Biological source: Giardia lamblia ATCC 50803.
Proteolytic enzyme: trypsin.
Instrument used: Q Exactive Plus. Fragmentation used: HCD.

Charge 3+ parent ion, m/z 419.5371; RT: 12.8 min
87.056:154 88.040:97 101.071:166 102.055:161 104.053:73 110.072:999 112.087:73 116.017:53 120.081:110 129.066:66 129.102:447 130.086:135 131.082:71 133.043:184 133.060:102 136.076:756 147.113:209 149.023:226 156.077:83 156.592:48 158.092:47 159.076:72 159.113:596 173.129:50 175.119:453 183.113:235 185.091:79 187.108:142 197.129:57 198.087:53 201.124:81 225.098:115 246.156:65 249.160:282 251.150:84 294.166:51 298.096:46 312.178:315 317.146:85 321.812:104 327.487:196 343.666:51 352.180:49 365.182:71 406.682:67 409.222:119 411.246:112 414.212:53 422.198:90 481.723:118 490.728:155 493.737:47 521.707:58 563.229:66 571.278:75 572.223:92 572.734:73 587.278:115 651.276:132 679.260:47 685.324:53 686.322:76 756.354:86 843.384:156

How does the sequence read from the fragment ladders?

A neutral mass of 1255.589 Da follows from the precursor at m/z 419.5371 with charge 3+.

y ladder, starting at 19.018 for water plus a proton, read from the C-terminus:
y1 175.119: +156.101 = R
y2 312.178: +137.059 = H
y3 411.246: +99.068 = V
y4 571.278: +160.032 = C(+57.02)
y5 685.324: +114.046 = N
y6 756.354: +71.030 = A
y7 843.384: +87.030 = S
Difference between MH+ and the last y ion: 413.21 = a stretch of undetermined residues

b series, N-terminal end first, starting from the mass of a proton (1.007):
b? 414.212: +413.205 = a stretch of undetermined residues
b? 686.322: +272.110 = a stretch of undetermined residues

That gives [413.205]SANC[+57.0215]VHR; these steps do not settle the rest.

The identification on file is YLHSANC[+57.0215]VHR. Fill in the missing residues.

YLH accounts for the 413.205 gap (calc. 413.206).
The peptide's calculated mass is 1255.588 Da.

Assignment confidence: 0.99
Fragment ions: imm(N) 87.056, imm(H) 110.072, imm(R-NH3) 112.087, internal-SA-CO 131.082, imm(C(cam)) 133.043, imm(Y) 136.076, y2^2 156.592, y1-NH3 158.092, internal-SA 159.076, y1 175.119, internal-HS 225.098, a2 249.160, internal-LH 251.150, y2-H2O 294.166, y2 312.178, y8^3 327.487, b6^2 343.666, y9^3 365.182, internal-LHSA 409.222, y3 411.246, b3 414.212, y7^2 422.198, y8-H2O^2 481.723, y8^2 490.728, y4 571.278, y5 685.324, b6 686.322, y6 756.354, y7 843.384